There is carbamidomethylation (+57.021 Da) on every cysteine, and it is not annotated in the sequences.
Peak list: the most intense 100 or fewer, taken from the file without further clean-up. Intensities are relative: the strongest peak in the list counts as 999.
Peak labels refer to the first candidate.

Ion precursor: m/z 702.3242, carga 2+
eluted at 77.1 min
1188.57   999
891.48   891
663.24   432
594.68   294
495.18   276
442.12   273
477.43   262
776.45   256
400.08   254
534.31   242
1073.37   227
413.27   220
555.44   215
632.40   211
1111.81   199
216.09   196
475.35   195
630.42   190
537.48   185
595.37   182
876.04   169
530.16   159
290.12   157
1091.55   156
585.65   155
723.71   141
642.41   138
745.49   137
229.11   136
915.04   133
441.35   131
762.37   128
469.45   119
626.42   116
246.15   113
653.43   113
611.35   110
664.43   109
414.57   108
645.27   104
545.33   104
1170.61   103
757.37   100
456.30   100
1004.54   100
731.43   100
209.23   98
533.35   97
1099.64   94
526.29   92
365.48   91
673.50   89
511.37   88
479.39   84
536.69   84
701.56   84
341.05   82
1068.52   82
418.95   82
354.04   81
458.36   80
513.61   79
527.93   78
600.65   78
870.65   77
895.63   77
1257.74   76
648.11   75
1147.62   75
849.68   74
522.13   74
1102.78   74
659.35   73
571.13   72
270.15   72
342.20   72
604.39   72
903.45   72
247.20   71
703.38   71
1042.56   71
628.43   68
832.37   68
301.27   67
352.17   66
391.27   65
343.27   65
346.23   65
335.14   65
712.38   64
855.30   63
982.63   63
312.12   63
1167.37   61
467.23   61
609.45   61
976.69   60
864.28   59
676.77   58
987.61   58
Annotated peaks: y2+ +DR at 290.12 | y4+ +ED at 534.31 | y5+ +E at 663.24 | y6+ +I at 776.45 | y7+ +D at 891.48 | y8+ +I at 1004.54 | y9+ +S at 1091.55 | y10+ +P at 1188.57 | b2+ +TN at 216.09 | b4+ +PS at 400.08 | b6+ +ID at 628.43 | y5-H2O+ at 645.27 | b5-H2O+ at 495.18 | b6-NH3+ at 611.35 | y5+ iso1 at 664.43
Call: TNPSIDIEEDDR (prob. 99%)
Chemical formula: C56H90N16O26 | Calculated mass: 1402.6212 Da | Precursor error: +9.0 ppm | Matched intensity: 32% | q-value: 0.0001 | Protein's organism: Leishmania donovani | Stretches of unproven order: T1-N2, E9-D10, D11-R12

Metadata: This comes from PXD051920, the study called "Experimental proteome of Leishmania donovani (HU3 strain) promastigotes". The sample was sourced from Leishmania donovani. Mid-log promastigotes lysed in SDS/urea buffer; S-Trap trypsin digestion or short-run SDS-PAGE in-gel digestion with trypsin or chymotrypsin; C18 desalting; nanoLC (180 min gradient, C18) on LTQ-Orbitrap Velos Pro, top-20 DDA with dynamic exclusion. Recorded for this sample: strain: HU3; material: promastigote cells; time: mid-logarithmic growth phase; medium: RPMI with 10% fetal bovine serum and hemin. Proteins were subjected to digestion with trypsin. What were the spectra measured on? LTQ Orbitrap Velos. The fragment scans are low resolution (about ±0.5 m/z).